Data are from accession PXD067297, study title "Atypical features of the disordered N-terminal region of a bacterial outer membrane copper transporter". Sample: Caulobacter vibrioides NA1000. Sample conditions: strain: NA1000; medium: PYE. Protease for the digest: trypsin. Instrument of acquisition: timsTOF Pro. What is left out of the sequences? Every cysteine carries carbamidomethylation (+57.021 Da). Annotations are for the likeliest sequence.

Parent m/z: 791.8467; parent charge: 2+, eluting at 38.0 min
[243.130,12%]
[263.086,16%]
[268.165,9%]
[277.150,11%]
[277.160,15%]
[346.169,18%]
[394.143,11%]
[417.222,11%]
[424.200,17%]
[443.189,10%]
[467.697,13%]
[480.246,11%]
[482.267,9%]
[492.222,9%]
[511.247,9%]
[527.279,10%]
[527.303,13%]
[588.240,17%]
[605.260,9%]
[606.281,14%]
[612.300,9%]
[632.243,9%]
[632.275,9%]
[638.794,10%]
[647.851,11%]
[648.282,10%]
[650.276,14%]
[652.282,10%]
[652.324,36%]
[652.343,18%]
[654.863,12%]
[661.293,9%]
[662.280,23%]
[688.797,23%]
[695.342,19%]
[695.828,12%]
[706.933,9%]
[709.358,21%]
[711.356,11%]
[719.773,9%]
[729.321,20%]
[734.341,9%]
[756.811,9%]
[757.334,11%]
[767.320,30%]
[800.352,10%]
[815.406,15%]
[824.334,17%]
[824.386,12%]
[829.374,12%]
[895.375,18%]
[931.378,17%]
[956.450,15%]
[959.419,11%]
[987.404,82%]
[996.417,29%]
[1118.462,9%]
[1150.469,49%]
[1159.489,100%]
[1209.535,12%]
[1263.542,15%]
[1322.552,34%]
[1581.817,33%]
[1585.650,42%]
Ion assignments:
b12	1159.489
b7	652.324
b13	1322.552
b11	996.417
b8	709.358
y3	424.200
y8	931.378
y2-H2O	243.130
b9	824.386
int PPDGL	480.246
Assignment: TAPPDGLGDDGYYLE
Certainty: 70%
Not ruled out: none found